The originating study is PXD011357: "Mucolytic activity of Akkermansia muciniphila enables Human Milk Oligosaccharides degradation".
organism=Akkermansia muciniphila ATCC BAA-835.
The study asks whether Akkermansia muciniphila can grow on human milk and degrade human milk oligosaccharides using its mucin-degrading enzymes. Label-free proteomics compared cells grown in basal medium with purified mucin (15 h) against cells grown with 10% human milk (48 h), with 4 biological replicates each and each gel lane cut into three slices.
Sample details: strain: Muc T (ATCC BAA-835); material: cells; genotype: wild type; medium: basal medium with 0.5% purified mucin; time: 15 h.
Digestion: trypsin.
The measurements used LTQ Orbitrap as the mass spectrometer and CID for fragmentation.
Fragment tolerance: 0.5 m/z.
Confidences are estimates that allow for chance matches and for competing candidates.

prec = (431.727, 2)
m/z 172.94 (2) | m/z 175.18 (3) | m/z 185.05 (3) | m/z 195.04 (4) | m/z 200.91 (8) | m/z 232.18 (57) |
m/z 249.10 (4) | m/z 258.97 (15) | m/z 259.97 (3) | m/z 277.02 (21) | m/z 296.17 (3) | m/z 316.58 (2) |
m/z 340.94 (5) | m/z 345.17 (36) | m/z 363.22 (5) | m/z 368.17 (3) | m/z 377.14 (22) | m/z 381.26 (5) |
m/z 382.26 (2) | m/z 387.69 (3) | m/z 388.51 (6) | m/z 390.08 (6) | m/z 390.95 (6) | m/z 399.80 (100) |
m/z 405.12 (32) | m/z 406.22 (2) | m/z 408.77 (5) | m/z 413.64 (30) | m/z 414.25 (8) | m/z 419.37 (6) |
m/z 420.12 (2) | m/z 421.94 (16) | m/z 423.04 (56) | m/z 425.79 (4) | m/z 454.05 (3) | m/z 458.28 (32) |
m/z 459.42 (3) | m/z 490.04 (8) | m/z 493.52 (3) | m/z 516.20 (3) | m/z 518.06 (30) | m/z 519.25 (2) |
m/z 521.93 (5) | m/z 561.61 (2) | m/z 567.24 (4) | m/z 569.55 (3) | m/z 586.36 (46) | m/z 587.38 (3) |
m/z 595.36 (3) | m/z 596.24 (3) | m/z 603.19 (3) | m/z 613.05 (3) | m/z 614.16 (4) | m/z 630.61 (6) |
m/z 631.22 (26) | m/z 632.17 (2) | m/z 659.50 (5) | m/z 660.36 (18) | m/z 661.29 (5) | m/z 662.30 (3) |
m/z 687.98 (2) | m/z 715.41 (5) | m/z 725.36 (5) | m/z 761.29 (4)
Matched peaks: {"175.18": "y1", "232.18": "y2", "345.17": "y3", "458.28": "y4", "586.36": "y5", "715.41": "y6", "277.02": "b2", "405.12": "b3", "518.06": "b4", "631.22": "b5", "258.97": "b2-H2O", "249.10": "a2", "377.14": "a3", "660.36": "a6", "423.04": "parent-H2O²⁺", "406.22": "b3 M+1", "459.42": "y4 M+1", "519.25": "b4 M+1", "587.38": "y5 M+1", "632.17": "b5 M+1"}
Top hit: M(+15.99)EQILGR
Reliability: 0.99
Share of listed intensity explained: 57%; Bond coverage: 6 of 6; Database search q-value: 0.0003; Measured neutral mass: 861.439 Da; Order not shown by the fragments: none